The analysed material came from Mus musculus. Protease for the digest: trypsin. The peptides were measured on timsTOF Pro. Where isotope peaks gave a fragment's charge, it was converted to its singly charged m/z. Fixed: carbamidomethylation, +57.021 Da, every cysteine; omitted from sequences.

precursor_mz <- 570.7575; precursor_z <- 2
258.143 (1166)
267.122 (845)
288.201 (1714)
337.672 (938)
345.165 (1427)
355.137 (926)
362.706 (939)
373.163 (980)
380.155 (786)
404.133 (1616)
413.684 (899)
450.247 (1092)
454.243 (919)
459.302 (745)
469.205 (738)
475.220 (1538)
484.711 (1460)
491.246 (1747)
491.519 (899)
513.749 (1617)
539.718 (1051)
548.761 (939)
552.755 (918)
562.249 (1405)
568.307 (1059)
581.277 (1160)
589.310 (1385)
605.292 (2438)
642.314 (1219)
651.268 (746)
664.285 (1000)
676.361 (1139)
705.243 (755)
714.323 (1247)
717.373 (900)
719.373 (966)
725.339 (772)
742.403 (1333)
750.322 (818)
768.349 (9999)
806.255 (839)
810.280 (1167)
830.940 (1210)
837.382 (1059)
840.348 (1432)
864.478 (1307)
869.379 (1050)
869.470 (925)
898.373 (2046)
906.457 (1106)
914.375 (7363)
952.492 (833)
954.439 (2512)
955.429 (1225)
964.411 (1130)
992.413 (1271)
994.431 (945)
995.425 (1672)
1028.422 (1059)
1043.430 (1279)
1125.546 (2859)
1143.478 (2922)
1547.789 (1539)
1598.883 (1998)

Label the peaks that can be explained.
y4 = 491.246, y5 +N = 605.292, y6 +Y = 768.349, y7 +W = 954.439, b2 +WW = 373.163, y7-NH3 2+ = 469.205, a2 = 345.165, parent-NH3 2+ = 562.249

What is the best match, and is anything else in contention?
1. WWYNQDTK, 0.98

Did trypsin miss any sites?
Missed cleavages: none.